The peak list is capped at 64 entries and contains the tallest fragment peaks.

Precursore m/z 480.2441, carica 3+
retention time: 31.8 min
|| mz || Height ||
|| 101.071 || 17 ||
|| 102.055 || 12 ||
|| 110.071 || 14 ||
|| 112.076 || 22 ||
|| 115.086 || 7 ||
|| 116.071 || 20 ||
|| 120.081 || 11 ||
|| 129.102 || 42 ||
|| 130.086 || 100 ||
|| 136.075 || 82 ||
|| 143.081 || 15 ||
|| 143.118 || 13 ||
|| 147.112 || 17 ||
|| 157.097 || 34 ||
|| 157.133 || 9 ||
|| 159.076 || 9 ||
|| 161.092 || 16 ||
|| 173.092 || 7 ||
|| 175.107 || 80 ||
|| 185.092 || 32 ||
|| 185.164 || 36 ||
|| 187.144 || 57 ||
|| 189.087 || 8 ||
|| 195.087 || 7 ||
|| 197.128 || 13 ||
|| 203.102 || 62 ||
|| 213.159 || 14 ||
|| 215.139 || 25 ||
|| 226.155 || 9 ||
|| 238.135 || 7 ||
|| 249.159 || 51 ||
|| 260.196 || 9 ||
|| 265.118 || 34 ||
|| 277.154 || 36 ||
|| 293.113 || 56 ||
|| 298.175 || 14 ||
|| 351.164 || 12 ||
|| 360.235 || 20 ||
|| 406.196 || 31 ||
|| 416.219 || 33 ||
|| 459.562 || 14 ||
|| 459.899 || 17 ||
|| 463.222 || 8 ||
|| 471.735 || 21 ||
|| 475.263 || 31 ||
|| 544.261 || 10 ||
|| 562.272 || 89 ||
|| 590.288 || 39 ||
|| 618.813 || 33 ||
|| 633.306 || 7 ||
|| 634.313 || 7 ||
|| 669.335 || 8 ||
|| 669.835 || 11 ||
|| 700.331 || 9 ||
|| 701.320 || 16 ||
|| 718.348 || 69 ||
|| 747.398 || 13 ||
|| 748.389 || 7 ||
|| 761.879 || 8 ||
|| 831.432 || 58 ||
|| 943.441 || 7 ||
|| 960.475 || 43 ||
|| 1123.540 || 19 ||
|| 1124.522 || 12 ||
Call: TTIYEIQDDRGK
Probability correct: 99%
Modifications: none
Mass error: +0.3 ppm
Cleavages seen: 10 of 11
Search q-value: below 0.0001
Protein: Gamma-interferon-inducible protein 16 (IFI16, Q16666)
Position in protein: 331-342
Taxon: Homo sapiens
Measured neutral mass: 1437.710 Da
Order not shown by the fragments: R10-G11
What each peak is:
101.07: imm. Q
102.06: imm. E
129.10: y1-18
130.09: y1-17
136.08: imm. Y
147.11: y1
175.11: a2
185.09: b2-18
187.14: int(TI-28)
197.13: int(TI-18)
203.10: b2
215.14: int(TI)
238.14: y4^2
249.16: int(IY-28)
265.12: int(YE-28)
277.15: int(IY)
293.11: int(YE)
298.18: b3-18
351.16: y6-17^2
360.24: y3
406.20: int(IYE)
416.22: y7^2
471.74: y8-18^2
475.26: y4
562.27: y9^2
590.29: y5
618.81: y10^2
669.34: y11^2
669.84: y11^2 13C
700.33: y6-18
701.32: y6-17
718.35: y6
831.43: y7
943.44: y8-17
960.48: y8
1123.54: y9

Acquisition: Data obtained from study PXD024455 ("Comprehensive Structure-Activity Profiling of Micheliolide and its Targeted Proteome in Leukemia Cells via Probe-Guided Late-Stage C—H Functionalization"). Organism(s): Homo sapiens. Recorded for this sample: strain: M9-ENL1; material: cell lysate; extract: neutravidin pull-down with biotinylated micheliolide probe. The digesting enzyme was trypsin. MS2 spectra: HCD, acquired on Q Exactive Plus.